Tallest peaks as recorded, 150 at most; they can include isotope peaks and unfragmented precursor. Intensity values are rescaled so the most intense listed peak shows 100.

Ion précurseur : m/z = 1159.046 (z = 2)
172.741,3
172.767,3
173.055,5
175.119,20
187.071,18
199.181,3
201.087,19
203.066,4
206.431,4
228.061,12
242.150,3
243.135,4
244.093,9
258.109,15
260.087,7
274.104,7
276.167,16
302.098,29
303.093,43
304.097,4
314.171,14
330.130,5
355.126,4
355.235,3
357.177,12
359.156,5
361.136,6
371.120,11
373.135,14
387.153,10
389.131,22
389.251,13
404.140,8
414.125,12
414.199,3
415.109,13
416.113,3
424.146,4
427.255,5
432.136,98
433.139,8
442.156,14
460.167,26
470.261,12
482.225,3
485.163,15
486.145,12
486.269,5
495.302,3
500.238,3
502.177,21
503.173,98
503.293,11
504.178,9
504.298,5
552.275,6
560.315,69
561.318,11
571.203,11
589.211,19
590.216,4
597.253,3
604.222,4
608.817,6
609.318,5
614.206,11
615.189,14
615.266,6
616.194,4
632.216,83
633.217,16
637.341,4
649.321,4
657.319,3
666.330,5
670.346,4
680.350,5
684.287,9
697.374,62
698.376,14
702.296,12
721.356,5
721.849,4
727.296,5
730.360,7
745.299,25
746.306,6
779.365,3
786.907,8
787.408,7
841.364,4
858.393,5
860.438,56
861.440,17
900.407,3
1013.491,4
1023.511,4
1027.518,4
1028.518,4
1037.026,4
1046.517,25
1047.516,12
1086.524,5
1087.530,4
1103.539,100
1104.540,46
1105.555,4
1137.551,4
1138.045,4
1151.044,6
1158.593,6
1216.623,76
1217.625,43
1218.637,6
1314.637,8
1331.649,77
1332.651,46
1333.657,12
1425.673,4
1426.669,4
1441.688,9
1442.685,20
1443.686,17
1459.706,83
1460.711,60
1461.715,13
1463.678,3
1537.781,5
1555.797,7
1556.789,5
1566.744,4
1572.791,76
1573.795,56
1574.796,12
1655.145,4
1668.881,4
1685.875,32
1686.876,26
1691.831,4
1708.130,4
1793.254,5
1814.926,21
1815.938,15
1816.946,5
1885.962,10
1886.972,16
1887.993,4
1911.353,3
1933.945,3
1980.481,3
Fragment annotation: y9 1103.539, b5 503.173, b4 432.136, b6 632.216, y12 1459.706, y11 1331.649, y13 1572.791, y10 1216.623, y5 560.315, y6 697.374, y12 M+1 1460.711, y13 M+1 1573.795, y7 860.438, y11 M+1 1332.651, y9 M+1 1104.540, y10 M+1 1217.625, b3 303.093, y14 1685.875, internal-DGE 302.098, y14 M+1 1686.876, y8 1046.517, b7 745.299, y15 1814.926, y12-NH3 1442.685, y1 175.119, internal-EA 201.087, internal-GE 187.071, y12-NH3 M+1 1443.686, y7 M+1 861.440, y16 M+1 1886.972, y2 276.167, b6 M+1 633.217, internal-GEA 258.109, y15 M+1 1815.938, b5-H2O 485.163, internal-DGEA 373.135, y6 M+1 698.376, internal-AEL 314.171, y3 389.251, y12 M+2 1461.715, y8 M+1 1047.516, internal-LQD 357.177, y13 M+2 1574.796, y11 M+2 1333.657, b2-H2O 228.061, b4-H2O 414.125, internal-LLQD 470.261, y5 M+1 561.318, y4 503.293, b6-H2O 614.206, internal-GEAE 387.153, y16 1885.962, y12-H2O 1441.688, internal-QD 244.093, b5 M+1 504.178, y13(2+) 786.907, a4 404.140, b4 M+1 433.139, y13(2+) M+1 787.408, y12(2+) 730.360, y10 M+2 1218.637, b7 M+1 746.306, y10(2+) 608.817, y15 M+2 1816.946, internal-EAE 330.130, b7-H2O 727.296, internal-DG 173.055, y4-NH3 486.269, y6-NH3 680.350, y12-H2O(2+) 721.356, y4 M+1 504.298, internal-AELL 427.255, y11(2+) 666.330, y10(2+) M+1 609.318, internal-EL 243.135, a6 604.222, y12-NH3(2+) 721.849, b3 M+1 304.097, internal-LQ 242.150, internal-LLQ 355.235, internal-QDLG 414.199, y11-H2O(2+) 657.319
Best hit: (+43.01)-SDGEAELLQDLGWYHGNLTR, secure
PTMs: carbamylation on the N-terminus | Molecular formula: C100H149N29O35 | Monoisotopic mass: 2316.0771 Da | Cleavages seen: 17 of 19 | Neutral mass: 2316.077 Da | Order not fixed by the main ion series: S1-G3

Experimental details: The sample was taken from Homo sapiens. The sample: clinical group: histologically normal; time: adult; material: monocytes; extract: basic reversed-phase peptide fractionation; method: basic reversed-phase fractionation, LTQ Orbitrap Elite; fraction: 12. Cleaved with trypsin. Acquired with HCD fragmentation.